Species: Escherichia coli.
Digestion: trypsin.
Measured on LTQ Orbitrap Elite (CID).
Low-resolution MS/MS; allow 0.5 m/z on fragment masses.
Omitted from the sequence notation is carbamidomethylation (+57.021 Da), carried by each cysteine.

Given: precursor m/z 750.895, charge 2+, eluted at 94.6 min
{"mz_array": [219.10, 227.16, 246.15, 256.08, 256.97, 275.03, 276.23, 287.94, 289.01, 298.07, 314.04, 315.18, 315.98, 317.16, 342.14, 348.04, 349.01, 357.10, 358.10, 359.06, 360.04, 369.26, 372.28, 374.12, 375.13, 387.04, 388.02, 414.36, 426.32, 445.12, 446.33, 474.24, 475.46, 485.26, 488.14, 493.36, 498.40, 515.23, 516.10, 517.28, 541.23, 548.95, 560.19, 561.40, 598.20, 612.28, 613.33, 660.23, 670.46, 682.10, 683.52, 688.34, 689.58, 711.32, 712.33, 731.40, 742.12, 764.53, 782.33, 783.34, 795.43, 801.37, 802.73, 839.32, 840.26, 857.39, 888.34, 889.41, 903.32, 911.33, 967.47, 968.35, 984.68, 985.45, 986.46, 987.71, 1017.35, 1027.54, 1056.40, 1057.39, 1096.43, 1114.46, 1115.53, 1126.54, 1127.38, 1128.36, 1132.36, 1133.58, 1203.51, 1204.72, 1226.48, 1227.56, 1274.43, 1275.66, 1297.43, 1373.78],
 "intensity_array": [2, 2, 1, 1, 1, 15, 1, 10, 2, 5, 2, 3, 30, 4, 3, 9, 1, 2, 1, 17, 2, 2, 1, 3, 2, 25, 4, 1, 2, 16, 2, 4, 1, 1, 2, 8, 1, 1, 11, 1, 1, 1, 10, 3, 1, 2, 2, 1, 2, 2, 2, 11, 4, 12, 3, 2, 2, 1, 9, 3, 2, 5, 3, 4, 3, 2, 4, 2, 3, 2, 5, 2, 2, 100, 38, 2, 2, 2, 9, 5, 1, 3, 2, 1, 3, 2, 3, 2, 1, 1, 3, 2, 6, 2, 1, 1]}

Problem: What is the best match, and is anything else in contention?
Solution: [-17.0265]-QGFAEPSLKDAVAGK
Posterior probability: 0.99

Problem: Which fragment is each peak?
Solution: y3 at 275.03, y4 at 374.12, y5 at 445.12, y6 at 560.19, y7 at 688.34, y8 at 801.37, y9 at 888.34, y10 at 985.45, y10^2+ at 493.36, y11 at 1114.46, b3 at 315.98, b4 at 387.04, b5 at 516.10, b10 at 1056.40, b11 at 1127.38, b12 at 1226.48, y10-18 at 967.47, b3-18 at 298.07, a3 at 287.94, a4 at 359.06, b4 isotope at 388.02, b5 isotope at 517.28, y9 isotope at 889.41, y10 isotope at 986.46, b10 isotope at 1057.39, y11 isotope at 1115.53, b11 isotope at 1128.36, b12 isotope at 1227.56

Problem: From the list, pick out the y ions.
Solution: y3, y4, y5, y6, y7, y8, y9, y10 and y11.

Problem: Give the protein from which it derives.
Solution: Glutamine--tRNA ligase (glnS, Q8X9H8), residues 501 to 515.